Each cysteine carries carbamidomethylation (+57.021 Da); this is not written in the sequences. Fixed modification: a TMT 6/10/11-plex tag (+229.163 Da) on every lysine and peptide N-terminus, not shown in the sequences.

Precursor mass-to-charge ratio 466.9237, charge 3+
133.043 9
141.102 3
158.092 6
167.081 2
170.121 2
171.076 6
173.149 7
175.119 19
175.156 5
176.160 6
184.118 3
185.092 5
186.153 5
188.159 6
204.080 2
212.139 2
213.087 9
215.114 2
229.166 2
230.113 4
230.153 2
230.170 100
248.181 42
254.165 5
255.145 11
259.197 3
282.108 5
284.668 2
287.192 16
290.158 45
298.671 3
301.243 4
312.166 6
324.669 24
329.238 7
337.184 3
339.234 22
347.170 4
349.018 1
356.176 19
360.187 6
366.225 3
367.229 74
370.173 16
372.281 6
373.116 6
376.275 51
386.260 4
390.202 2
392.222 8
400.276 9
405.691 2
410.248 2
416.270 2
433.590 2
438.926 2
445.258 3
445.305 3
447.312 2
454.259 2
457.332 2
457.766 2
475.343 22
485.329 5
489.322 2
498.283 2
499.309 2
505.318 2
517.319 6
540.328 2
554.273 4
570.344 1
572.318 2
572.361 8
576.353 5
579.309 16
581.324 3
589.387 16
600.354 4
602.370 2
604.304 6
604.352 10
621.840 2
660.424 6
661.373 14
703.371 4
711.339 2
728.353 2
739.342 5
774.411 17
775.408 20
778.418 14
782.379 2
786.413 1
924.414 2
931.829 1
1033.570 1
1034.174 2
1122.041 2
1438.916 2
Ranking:
- HPDCANVK	confident
Calculated monoisotopic mass: 1397.7491 Da | Mass error: +0.1 ppm | Intensity explained: 48% | Bond coverage: 6 of 7 | Protein match: E3 ubiquitin-protein ligase TRIP12 (TRIP12, Q14669) | Organism: Homo sapiens
Assignments: 230.170 cleaved tag, 367.229 b(1), 376.275 y(1), 290.158 b(3)++, 339.234 a(1), 475.343 y(2), 370.173 b(4)++, 579.309 b(3), 589.387 y(3), 133.043 immonium C(cam), 572.361 y(3)-NH3, 373.116 PDC internal, 660.424 y(4), 739.342 b(4), 184.118 b(1)++, 457.332 y(2)-H2O, 924.414 b(6), 405.691 b(5)++, 711.339 a(4)

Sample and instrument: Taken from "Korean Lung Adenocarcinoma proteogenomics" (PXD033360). The analysed material came from Homo sapiens. Sample details: material: lung tissue; clinical group: never-smoker lung adenocarcinoma without EGFR or ALK alteration; extract: tryptic peptides, high-pH reversed-phase fraction, global proteome; fraction: 11. Protein cleavage by trypsin. MS2 spectra: HCD, acquired on Q Exactive.